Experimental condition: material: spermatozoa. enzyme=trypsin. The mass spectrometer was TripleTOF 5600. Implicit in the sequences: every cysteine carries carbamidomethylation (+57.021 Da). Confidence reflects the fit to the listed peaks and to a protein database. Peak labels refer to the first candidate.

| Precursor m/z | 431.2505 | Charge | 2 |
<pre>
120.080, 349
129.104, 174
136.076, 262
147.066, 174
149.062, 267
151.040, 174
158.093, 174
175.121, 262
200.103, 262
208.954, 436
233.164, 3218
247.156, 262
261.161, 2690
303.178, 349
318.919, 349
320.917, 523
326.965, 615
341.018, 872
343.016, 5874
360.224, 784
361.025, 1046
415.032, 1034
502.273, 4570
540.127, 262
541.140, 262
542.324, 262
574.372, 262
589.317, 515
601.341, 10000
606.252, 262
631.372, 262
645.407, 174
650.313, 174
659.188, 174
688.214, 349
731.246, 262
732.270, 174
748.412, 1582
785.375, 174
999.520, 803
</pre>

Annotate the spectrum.
601.341 is y6, 502.273 is y5, 233.164 is a2, 261.161 is b2, 748.412 is y7, 360.224 is b3, 120.080 is immonium F, 303.178 is y3, 175.121 is y1, 200.103 is internal-AQ, 158.093 is y1-NH3

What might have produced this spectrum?
LFVAQAGR (near certain)

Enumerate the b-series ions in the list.
b2 and b3.